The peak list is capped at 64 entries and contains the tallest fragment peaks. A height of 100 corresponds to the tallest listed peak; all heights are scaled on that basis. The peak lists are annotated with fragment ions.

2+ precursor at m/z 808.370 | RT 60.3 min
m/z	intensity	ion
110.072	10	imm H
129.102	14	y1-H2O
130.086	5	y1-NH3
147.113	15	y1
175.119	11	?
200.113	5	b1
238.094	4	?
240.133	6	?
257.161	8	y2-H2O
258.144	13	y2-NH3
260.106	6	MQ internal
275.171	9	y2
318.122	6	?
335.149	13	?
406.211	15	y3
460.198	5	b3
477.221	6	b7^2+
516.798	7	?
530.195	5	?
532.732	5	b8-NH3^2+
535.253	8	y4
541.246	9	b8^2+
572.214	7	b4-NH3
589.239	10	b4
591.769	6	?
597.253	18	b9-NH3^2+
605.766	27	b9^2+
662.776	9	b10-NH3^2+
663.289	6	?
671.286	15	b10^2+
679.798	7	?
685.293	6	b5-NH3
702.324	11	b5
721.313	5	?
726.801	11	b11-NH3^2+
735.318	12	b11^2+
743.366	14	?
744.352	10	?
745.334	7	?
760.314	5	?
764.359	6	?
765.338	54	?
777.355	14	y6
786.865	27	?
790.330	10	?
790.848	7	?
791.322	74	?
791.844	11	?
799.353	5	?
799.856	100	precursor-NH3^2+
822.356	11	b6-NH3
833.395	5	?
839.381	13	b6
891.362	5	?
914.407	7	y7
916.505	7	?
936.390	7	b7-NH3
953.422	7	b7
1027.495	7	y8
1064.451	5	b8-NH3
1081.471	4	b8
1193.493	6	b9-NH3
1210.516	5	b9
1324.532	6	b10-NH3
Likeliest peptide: [+43.0058]-RMEELHNQEMQK [very high, 99%]
PTMs: carbamylation on the N-terminus
Formula: C64H106N22O23S2
Theoretical neutral mass: 1614.7243 Da
Intensity explained: 58%
Bonds covered: 10 of 11
Precursor neutral mass: 1614.725 Da
Order taken from the database: M2-E3

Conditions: Species of origin: Homo sapiens. Conditions of this sample: material: cell line; strain: KURAMOCHI. The digesting enzyme was trypsin. Fragmented using HCD.